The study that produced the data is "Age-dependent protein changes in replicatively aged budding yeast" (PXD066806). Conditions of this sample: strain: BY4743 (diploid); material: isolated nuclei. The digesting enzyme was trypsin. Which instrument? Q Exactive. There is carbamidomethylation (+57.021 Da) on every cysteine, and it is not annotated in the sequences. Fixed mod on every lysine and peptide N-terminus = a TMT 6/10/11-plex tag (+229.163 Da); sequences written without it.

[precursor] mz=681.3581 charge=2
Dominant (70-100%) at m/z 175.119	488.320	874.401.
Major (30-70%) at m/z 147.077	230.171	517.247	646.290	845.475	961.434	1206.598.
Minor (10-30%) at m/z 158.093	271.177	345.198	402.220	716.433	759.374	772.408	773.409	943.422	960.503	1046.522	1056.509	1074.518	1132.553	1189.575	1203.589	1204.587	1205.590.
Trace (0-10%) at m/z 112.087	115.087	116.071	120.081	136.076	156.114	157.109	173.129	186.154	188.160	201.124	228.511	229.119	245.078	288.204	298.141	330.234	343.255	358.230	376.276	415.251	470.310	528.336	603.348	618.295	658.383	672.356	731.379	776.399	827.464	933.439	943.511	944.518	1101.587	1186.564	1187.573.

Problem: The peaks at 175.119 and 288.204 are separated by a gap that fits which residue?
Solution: The observed gap, 113.085, agrees with the residue mass of leucine or isoleucine (L/I), 113.084.

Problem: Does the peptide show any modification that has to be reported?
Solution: No reportable modification.

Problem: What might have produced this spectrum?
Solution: {"GDDELDSLIR": "99%"}

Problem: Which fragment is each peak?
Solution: 112.09: imm R-NH3, 157.11: y1-H2O, 158.09: y1-NH3, 173.13: internal-SL-CO, 175.12: y1, 201.12: internal-SL, 229.12: internal-LD, 230.17: tag ion, 245.08: internal-DE, 271.18: y2-NH3, 288.20: y2, 402.22: b2, 470.31: y4-H2O, 488.32: y4, 517.25: b3, 603.35: y5, 618.30: a4, 646.29: b4, 672.36: precursor-H2O++, 716.43: y6, 731.38: a5, 759.37: b5, 827.46: y7-H2O, 845.48: y7, 874.40: b6, 933.44: a7, 943.42: b7-H2O, 960.50: y8, 961.43: b7, 1046.52: a8, 1056.51: b8-H2O, 1074.52: b8

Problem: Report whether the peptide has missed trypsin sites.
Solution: No missed cleavages.